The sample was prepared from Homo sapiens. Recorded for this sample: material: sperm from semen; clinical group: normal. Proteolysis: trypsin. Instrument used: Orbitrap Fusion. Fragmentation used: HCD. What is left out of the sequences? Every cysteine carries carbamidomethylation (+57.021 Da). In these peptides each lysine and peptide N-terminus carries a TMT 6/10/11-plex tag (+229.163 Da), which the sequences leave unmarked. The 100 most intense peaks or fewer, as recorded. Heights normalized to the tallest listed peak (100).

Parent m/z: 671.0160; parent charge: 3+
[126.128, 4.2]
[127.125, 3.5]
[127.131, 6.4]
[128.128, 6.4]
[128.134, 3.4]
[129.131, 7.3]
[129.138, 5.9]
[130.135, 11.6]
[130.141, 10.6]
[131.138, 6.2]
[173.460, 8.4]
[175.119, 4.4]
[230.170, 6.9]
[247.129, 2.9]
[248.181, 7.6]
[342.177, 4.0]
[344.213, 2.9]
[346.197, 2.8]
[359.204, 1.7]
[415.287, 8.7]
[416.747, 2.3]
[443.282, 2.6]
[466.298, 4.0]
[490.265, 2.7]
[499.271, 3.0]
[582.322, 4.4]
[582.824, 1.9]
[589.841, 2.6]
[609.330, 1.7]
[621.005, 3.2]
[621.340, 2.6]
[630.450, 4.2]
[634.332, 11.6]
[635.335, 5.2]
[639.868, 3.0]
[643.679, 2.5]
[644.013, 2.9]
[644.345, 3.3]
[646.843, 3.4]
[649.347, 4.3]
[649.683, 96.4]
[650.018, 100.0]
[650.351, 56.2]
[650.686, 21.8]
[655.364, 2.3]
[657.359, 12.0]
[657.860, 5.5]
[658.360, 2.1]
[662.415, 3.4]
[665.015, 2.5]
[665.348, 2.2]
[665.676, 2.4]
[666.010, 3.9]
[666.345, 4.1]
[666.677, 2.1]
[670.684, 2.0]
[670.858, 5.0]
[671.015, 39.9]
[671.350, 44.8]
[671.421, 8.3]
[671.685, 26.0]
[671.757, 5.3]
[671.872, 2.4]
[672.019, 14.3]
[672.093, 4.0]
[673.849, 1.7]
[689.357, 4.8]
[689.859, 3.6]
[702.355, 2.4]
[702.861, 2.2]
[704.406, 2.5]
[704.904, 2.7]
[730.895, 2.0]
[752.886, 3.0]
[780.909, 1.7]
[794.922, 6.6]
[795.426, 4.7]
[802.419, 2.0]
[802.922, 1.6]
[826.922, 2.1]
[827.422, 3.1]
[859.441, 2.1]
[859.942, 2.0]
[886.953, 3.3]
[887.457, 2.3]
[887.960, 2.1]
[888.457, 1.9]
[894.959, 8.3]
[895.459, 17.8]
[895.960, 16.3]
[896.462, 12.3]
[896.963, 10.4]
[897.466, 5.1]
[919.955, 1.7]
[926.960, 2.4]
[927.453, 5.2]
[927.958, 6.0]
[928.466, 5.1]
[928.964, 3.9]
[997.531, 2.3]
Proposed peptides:
1. NVM[+15.9949]EEGKDFQPSR 99%
Modifications: oxidation on M3
Molecular formula: C80[13C]8H141N21[15N]2O28S
Monoisotopic mass: 2010.0246 Da
Precursor error: +0.8 ppm
Cleavages seen: 7 of 12
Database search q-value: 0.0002
From protein: Coatomer subunit beta' (COPB2, P35606)
Organism: Homo sapiens
Peaks accounted for:
175.12	y1
359.20	y3
634.33	y5
582.32	y8(2+)
646.84	y9(2+)
344.21	b1
443.28	b2
689.36	b8(2+)
826.92	b10(2+)
342.18	y3-NH3
702.36	y10-H2O(2+)
655.36	b4-CH4SO
415.29	a2
649.68	precursor-CH4SO(3+)
665.02	precursor-H2O(3+)
671.02	precursor(3+)
230.17	intact tag
126.13	reporter ion
127.13	reporter ion
127.13	reporter ion
128.13	reporter ion
128.13	reporter ion
129.13	reporter ion
129.14	reporter ion
130.14	reporter ion
130.14	reporter ion
131.14	reporter ion
582.82	y8(2+) iso1
635.34	y5 iso1
650.02	precursor-CH4SO(3+) iso1
650.35	precursor-CH4SO(3+) iso2
650.69	precursor-CH4SO(3+) iso3
665.35	precursor-H2O(3+) iso1
665.68	precursor-H2O(3+) iso2
666.01	precursor-H2O(3+) iso3
671.35	precursor(3+) iso1
671.69	precursor(3+) iso2
672.02	precursor(3+) iso3
689.86	b8(2+) iso1
702.86	y10-H2O(2+) iso1
827.42	b10(2+) iso1